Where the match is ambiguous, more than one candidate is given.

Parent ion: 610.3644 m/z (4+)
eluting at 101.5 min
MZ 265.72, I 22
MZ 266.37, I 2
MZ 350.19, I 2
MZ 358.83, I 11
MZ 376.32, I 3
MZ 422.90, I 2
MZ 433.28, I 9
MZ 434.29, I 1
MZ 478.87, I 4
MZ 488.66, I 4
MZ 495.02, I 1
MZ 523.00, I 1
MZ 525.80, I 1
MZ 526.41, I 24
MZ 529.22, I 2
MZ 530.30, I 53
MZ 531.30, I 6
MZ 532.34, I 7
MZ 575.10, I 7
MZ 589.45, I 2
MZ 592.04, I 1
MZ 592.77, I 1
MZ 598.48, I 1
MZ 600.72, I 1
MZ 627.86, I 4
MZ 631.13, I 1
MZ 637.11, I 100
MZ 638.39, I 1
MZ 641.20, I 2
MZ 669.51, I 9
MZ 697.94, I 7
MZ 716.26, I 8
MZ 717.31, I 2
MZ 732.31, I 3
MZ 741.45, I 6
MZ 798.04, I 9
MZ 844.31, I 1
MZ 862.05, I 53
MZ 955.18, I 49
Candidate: [TMT6plex]-QGPSK[TMT6plex]PEVLSIQWPGK[TMT6plex] (firm)
Modifications: a TMT 6/10/11-plex tag on the N-terminus, a TMT 6/10/11-plex tag on K5 and a TMT 6/10/11-plex tag on K16
Elemental formula: C104[13C]12H187N24[15N]3O29
Calculated monoisotopic mass: 2437.4302 Da
Error: -0.7 ppm
Share of listed intensity explained: 58%
Cleavages seen: 8 of 15
Protein's organism: Mus musculus
Stretches of unproven order: Q1-K5, P6-L9
Peak annotations:
MZ 265.72, I 22, label y3++
MZ 266.37, I 2, label ?
MZ 350.19, I 2, label ?
MZ 358.83, I 11, label y4++
MZ 376.32, I 3, label y1+
MZ 422.90, I 2, label y5++
MZ 433.28, I 9, label y2+
MZ 434.29, I 1, label y2+ isotope
MZ 478.87, I 4, label b5++
MZ 488.66, I 4, label ?
MZ 495.02, I 1, label ?
MZ 523.00, I 1, label ?
MZ 525.80, I 1, label ?
MZ 526.41, I 24, label ?
MZ 529.22, I 2, label ?
MZ 530.30, I 53, label y3+
MZ 531.30, I 6, label y3+ isotope
MZ 532.34, I 7, label ?
MZ 575.10, I 7, label ?
MZ 589.45, I 2, label ?
MZ 592.04, I 1, label ?
MZ 592.77, I 1, label ?
MZ 598.48, I 1, label ?
MZ 600.72, I 1, label ?
MZ 627.86, I 4, label ?
MZ 631.13, I 1, label ?
MZ 637.11, I 100, label ?
MZ 638.39, I 1, label ?
MZ 641.20, I 2, label ?
MZ 669.51, I 9, label ?
MZ 697.94, I 7, label b9++
MZ 716.26, I 8, label y4+
MZ 717.31, I 2, label y4+ isotope
MZ 732.31, I 3, label ?
MZ 741.45, I 6, label b10++
MZ 798.04, I 9, label b11++
MZ 844.31, I 1, label ?
MZ 862.05, I 53, label b12++
MZ 955.18, I 49, label b13++

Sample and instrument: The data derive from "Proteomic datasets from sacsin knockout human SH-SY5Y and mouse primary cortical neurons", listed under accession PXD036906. Biological source: Mus musculus. Enzymatic digestion was performed using trypsin. Precursors were fragmented using CID. Low-resolution MS/MS; allow 0.5 m/z on fragment masses.